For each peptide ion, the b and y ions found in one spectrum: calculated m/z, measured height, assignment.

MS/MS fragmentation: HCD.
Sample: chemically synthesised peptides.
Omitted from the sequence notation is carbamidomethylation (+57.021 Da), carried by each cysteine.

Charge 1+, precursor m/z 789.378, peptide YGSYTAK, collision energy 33
147.113/0.320 [y1]  218.150/0.480 [y2]  221.092/0.260 [b2]  308.124/0.680 [b3]  319.198/1.000 [y3]
471.187/0.070 [b4]  482.261/0.340 [y4]  569.293/0.250 [y5]  572.235/0.120 [b5]  626.314/0.230 [y6]
643.272/0.140 [b6]

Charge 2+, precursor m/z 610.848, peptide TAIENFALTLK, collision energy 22
147.113/0.080 [y1]  173.092/0.600 [b2]  260.197/0.090 [y2]  286.176/0.320 [b3]  361.245/0.220 [y3]
415.219/0.190 [b4]  468.263/0.020 [y8 2+]  474.329/0.120 [y4]  524.805/1.000 [y9 2+]  529.262/0.080 [b5]
545.366/0.210 [y5]  560.324/0.080 [y10 2+]  676.330/0.040 [b6]  692.434/0.360 [y6]  747.367/0.040 [b7]
806.477/0.610 [y7]  860.451/0.060 [b8]  935.520/0.970 [y8]  961.499/0.030 [b9]  1048.604/0.730 [y9]
1074.583/0.020 [b10]  1119.641/0.030 [y10]

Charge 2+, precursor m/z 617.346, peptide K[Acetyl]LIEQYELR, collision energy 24
175.119/0.060 [y1]  284.197/0.560 [b2]  288.203/0.080 [y2]  397.281/0.250 [b3]  417.246/0.070 [y3]
475.751/0.010 [y7 2+]  526.324/0.080 [b4]  580.309/0.140 [y4]  654.382/0.040 [b5]  708.367/0.200 [y5]
817.445/0.030 [b6]  837.410/0.590 [y6]  946.488/0.030 [b7]  950.494/1.000 [y7]  1059.572/0.020 [b8]
1063.578/0.140 [y8]

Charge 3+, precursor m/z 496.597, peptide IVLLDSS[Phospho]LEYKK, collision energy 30
147.113/0.270 [y1]  213.160/1.000 [b2]  275.208/0.130 [y2]  326.244/0.130 [b3]  438.271/0.170 [y3]
525.231/0.140 [y8 2+]  567.314/0.170 [y4]  581.773/0.300 [y9 2+]  638.315/0.540 [y10 2+]  680.398/0.130 [y5]
687.849/0.100 [y11 2+]  1049.455/0.310 [y8]  1162.539/0.070 [y9]